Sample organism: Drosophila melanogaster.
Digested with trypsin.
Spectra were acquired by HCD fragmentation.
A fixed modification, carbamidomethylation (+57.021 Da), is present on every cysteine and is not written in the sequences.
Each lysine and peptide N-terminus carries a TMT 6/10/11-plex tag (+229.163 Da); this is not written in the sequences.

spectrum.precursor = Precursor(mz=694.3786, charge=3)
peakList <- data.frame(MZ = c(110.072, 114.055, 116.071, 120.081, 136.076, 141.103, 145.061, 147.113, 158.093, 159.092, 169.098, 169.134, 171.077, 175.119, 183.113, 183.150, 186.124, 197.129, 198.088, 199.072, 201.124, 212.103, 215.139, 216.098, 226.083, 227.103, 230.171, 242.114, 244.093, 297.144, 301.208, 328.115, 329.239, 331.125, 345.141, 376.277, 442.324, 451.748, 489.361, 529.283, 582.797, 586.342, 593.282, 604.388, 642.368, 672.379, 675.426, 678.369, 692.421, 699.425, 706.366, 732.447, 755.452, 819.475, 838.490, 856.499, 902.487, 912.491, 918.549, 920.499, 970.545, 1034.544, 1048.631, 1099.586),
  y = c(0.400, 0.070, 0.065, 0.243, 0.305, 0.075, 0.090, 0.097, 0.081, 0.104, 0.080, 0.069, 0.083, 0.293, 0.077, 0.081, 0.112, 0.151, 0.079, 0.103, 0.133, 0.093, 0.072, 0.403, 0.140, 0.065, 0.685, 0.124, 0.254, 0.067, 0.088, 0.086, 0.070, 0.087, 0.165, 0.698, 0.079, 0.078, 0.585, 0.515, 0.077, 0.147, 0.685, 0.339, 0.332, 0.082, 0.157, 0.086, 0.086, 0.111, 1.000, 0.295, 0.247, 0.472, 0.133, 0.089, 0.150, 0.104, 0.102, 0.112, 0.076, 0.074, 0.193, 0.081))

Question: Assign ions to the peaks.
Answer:
- int. SGA-H2O, 198.088
- int. SGA, 216.098
- intact tag, 230.171
- int. GAD, 244.093
- int. SGAD, 331.125
- int. TNE, 345.141
- y1, 376.277
- y2, 489.361
- b3-CH4SO, 529.283
- b3, 593.282
- y3, 604.388
- b4-CH4SO, 642.368
- y4, 675.426
- a4, 678.369
- b4, 706.366
- y5, 732.447
- b5-CH4SO, 755.452
- y6, 819.475
- b6-CH4SO, 856.499
- b6-H2O, 902.487
- y7, 918.549
- b6, 920.499
- b7-CH4SO, 970.545
- b7, 1034.544
- b8-CH4SO, 1099.586

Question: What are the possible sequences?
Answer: M(+15.99)TDIITNEVSGADLK (confidence 99%)

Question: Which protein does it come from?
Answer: Small ribosomal subunit protein eS1 (RpS3A, P55830), residues 171 to 185.

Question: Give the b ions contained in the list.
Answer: b3, b4, b6 and b7.

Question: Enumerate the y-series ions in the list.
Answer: y1, y2, y3, y4, y5, y6 and y7.